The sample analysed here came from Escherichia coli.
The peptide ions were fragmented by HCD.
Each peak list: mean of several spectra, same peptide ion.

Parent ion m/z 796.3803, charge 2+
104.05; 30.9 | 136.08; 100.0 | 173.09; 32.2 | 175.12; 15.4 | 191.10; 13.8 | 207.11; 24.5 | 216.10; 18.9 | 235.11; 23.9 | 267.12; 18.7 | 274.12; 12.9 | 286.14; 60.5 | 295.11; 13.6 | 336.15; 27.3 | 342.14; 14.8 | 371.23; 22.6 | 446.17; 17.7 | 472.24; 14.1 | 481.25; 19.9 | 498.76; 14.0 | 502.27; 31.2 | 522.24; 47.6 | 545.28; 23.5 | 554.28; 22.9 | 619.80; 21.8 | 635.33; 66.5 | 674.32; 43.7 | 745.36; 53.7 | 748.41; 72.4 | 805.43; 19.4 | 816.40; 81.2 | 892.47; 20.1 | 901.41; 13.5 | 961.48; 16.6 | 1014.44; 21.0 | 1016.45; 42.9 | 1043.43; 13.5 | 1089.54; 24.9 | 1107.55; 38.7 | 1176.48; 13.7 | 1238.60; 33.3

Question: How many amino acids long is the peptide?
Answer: Residues: 15.

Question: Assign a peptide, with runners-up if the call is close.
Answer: AANHQIIGSSQMYAT
Assignment confidence: almost certain, 99%

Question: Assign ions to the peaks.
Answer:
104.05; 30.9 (M immonium) | 136.08; 100.0 (Y immonium) | 173.09; 32.2 (y(2)-H2O) | 175.12; 15.4 (?) | 191.10; 13.8 (y(2)) | 207.11; 24.5 (int. YA-CO) | 216.10; 18.9 (int. SQ) | 235.11; 23.9 (int. YA) | 267.12; 18.7 (int. MY-CO) | 274.12; 12.9 (?) | 286.14; 60.5 (?) | 295.11; 13.6 (int. MY) | 336.15; 27.3 (y(3)-H2O) | 342.14; 14.8 (?) | 371.23; 22.6 (int. IIGS) | 446.17; 17.7 (?) | 472.24; 14.1 (?) | 481.25; 19.9 (b(10)-H2O++) | 498.76; 14.0 (?) | 502.27; 31.2 (?) | 522.24; 47.6 (b(5)) | 545.28; 23.5 (b(11)-H2O++) | 554.28; 22.9 (b(11)++) | 619.80; 21.8 (b(12)++) | 635.33; 66.5 (b(6)) | 674.32; 43.7 (?) | 745.36; 53.7 (?) | 748.41; 72.4 (b(7)) | 805.43; 19.4 (b(8)) | 816.40; 81.2 (?) | 892.47; 20.1 (b(9)) | 901.41; 13.5 (?) | 961.48; 16.6 (b(10)-H2O) | 1014.44; 21.0 (?) | 1016.45; 42.9 (?) | 1043.43; 13.5 (?) | 1089.54; 24.9 (b(11)-H2O) | 1107.55; 38.7 (b(11)) | 1176.48; 13.7 (?) | 1238.60; 33.3 (b(12))